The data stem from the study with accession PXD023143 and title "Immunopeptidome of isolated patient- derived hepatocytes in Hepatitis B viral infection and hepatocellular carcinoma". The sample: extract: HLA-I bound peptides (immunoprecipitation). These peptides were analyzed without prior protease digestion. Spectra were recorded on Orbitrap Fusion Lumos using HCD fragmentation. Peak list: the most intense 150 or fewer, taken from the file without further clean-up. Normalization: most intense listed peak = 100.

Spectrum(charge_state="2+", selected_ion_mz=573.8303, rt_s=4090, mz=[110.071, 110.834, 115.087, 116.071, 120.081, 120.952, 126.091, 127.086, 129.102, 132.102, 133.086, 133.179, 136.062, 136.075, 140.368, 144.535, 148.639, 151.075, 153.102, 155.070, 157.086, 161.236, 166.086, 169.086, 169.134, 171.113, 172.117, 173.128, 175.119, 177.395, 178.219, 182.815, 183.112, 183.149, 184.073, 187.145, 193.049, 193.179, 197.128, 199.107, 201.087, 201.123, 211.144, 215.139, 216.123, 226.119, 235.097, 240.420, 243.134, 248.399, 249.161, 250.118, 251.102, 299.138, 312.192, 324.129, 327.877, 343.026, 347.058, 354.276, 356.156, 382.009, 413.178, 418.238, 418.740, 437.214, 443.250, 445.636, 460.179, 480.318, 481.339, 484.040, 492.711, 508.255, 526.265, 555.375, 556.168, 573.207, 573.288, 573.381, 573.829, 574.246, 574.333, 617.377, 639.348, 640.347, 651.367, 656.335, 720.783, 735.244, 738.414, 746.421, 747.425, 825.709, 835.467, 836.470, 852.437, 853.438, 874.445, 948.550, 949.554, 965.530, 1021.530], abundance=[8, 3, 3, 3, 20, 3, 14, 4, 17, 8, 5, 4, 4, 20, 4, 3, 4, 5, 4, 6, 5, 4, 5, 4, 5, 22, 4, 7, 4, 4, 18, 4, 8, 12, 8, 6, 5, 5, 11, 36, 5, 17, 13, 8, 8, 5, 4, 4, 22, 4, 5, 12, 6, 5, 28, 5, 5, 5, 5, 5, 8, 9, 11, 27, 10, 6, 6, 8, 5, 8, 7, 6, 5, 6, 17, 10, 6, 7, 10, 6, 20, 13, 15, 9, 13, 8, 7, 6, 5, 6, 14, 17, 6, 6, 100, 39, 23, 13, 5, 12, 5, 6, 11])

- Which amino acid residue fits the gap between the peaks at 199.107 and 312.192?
  The residue matching the gap of 113.085 is leucine or isoleucine (L/I), residue mass 113.084.

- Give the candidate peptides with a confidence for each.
  1. TPLPVILGHEA	very strong, 99%

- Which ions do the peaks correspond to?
  immonium H (110.071), a2 (171.113), a2 isotope (172.117), b2 (199.107), y2-H2O (201.087), b3 (312.192), int. GHE (324.129), y3 (356.156), y4 (413.178), y8++ (418.238), y8++ isotope (418.740), int. LGHE (437.214), int. PVILG (480.318), y5-H2O (508.255), y5 (526.265), p++ (573.829), p++ isotope (574.333), int. PVILGH (617.377), y6 (639.348), y6 isotope (640.347), y7 (738.414), y8 (835.467), y8 isotope (836.470), y9 (948.550), y9 isotope (949.554)